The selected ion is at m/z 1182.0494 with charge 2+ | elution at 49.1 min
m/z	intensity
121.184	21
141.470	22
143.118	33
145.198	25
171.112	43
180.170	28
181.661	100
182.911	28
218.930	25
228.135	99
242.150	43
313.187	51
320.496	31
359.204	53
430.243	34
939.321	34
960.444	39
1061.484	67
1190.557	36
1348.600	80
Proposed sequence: VAGIAADTGSATGTETGGAGQC[Carbamidomethyl]APSR (confidence 0.90)
Modified residues: carbamidomethylation on C22
Monoisotopic mass: 2362.0819 Da
Matched intensity: 61%
Backbone bonds with an ion: 7 of 25
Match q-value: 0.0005
Taxon: Mycobacterium tuberculosis
Explained peaks:
121.184	21	unknown
141.470	22	unknown
143.118	33	a2
145.198	25	unknown
171.112	43	b2
180.170	28	unknown
181.661	100	unknown
182.911	28	unknown
218.930	25	unknown
228.135	99	b3
242.150	43	internal-AGI
313.187	51	internal-AGIA
320.496	31	unknown
359.204	53	y3
430.243	34	y4
939.321	34	unknown
960.444	39	y10
1061.484	67	y11
1190.557	36	unknown
1348.600	80	y14

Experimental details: Sampled organism(s): Mycobacterium tuberculosis H37Rv. Peptides were produced with trypsin as the protease. Mass spectrometer used: Orbitrap Eclipse.